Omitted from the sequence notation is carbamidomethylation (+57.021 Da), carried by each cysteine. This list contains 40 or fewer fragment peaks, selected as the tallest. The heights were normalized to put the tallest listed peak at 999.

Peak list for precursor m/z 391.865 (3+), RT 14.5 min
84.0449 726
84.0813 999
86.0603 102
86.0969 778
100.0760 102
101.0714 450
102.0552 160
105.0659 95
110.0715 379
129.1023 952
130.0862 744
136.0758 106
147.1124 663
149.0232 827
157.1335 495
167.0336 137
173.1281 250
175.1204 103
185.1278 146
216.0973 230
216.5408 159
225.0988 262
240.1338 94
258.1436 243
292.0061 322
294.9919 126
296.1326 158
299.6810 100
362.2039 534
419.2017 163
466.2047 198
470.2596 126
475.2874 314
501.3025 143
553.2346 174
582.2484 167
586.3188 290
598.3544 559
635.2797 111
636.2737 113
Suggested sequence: ASHSTSQLSQK, 90%
Modified residues: none; Calculated mass: 1172.5786 Da; Intensity explained: 59%; Bond coverage: 4 of 10; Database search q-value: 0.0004; Species: Homo sapiens; Neutral mass: 1172.573 Da; Residues whose order the peaks leave open: A1-H3, S4-Q7, S9-Q10
Peak labels:
84.0449 726 Imm-Q-NH3
84.0813 999 Imm-K-NH3
86.0603 102 none
86.0969 778 Imm-L/I
100.0760 102 none
101.0714 450 Imm-Q
102.0552 160 none
105.0659 95 none
110.0715 379 Imm-H
129.1023 952 y1-H2O
130.0862 744 y1-NH3
136.0758 106 none
147.1124 663 y1
149.0232 827 none
157.1335 495 none
167.0336 137 none
173.1281 250 none
175.1204 103 none
185.1278 146 none
216.0973 230 none
216.5408 159 none
225.0988 262 none
240.1338 94 none
258.1436 243 y2-NH3
292.0061 322 none
294.9919 126 none
296.1326 158 b3
299.6810 100 none
362.2039 534 y3
419.2017 163 none
466.2047 198 b5-H2O
470.2596 126 none
475.2874 314 y4
501.3025 143 none
553.2346 174 b6-H2O
582.2484 167 none
586.3188 290 y5-NH3
598.3544 559 none
635.2797 111 none
636.2737 113 none

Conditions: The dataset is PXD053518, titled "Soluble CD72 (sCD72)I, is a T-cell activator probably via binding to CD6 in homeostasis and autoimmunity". The sample under study is from Homo sapiens. Recorded for this sample: material: activated CD4+ T cells; clinical group: healthy; extract: anti-V5 immunoprecipitation, in-gel tryptic digest. Protease: trypsin. Instrument used: Q Exactive HF. Fragmentation used: HCD.